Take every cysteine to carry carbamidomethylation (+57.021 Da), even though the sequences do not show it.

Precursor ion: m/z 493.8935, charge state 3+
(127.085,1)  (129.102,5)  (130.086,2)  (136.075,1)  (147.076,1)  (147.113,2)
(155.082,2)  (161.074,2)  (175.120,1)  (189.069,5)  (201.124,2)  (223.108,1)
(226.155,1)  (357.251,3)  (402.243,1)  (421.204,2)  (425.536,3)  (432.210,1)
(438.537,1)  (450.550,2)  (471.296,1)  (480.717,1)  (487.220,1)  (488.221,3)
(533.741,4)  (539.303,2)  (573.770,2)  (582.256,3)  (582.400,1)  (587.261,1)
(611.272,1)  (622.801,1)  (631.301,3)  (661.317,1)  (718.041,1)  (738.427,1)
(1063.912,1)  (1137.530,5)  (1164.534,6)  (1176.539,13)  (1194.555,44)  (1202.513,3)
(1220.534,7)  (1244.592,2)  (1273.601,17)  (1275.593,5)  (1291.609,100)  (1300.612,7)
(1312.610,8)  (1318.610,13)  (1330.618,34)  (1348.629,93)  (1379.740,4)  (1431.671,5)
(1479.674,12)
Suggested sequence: MGPGAASGGERPNLK + a calcium ion in place of two protons (+37.947 Da) (site open)
Certainty: 0.90
Ion assignments: 127.09 internal GP-CO, 129.10 y1-H2O, 130.09 y1-NH3, 147.11 y1, 155.08 internal GP, 161.07 a2, 189.07 b2, 471.30 y4, 488.22 precursor-NH3³⁺, 1137.53 y11, 1176.54 y12-H2O, 1194.56 y12, 1273.60 y13-H2O, 1291.61 y13, 1330.62 y14-H2O, 1348.63 y14, 1479.67 precursor

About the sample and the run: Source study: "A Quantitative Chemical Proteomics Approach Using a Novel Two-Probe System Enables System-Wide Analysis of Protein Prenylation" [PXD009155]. Species listed for the study: Homo sapiens and Mus musculus. Enzymatic digestion was performed using trypsin. Mass spectrometer used: Q Exactive.